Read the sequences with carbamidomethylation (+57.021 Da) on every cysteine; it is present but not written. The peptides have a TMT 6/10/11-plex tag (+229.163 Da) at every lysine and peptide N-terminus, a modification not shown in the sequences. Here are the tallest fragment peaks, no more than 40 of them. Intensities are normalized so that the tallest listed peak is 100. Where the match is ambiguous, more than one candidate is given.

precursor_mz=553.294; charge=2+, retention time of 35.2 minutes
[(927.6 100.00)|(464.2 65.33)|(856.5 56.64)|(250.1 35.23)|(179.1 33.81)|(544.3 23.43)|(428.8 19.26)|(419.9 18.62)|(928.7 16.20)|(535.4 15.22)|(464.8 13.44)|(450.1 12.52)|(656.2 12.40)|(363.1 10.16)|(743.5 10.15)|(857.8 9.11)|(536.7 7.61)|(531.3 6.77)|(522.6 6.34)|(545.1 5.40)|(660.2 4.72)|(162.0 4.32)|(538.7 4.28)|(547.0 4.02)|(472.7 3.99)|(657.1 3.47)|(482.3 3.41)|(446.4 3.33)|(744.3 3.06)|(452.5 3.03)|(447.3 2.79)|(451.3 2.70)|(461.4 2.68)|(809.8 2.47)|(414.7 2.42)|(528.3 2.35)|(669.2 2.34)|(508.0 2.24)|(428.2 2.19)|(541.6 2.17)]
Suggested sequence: DTPLSLAC, near certain, 99%
Mods: only the fixed ones | Elemental formula: C44[13C]4H81N10[15N]O16S | Theoretical neutral mass: 1104.5688 Da | Explained intensity: 61% | Bond coverage: 5 of 7 | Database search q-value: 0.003 | Observed mass: 1104.573 Da | Cleavage: one end was not made by the enzyme | Residues whose order the peaks leave open: D1-T2, P3-L4
Assigned peaks:
  162.0 y1-NH3
  179.1 y1
  250.1 y2
  363.1 y3
  428.2 b2-H2O
  446.4 b2
  450.1 y4
  544.3 precursor-H2O++
  656.2 b4
  657.1 b4 iso1
  660.2 y6
  743.5 b5
  744.3 b5 iso1
  856.5 b6
  927.6 b7
  928.7 b7 iso1

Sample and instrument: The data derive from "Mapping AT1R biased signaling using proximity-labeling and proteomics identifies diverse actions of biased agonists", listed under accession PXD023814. The sample comes from Homo sapiens. Recorded for this sample: material: cells (streptavidin-enriched proximity-labeled proteins); genotype: doxycycline-inducible AT1R-APEX overexpression; extract: biotin-streptavidin enrichment; method: TMT multiplexed labeling, Orbitrap. Enzyme used for proteolysis: trypsin. Which fragmentation method? CID. Low-resolution MS/MS; allow 0.5 m/z on fragment masses.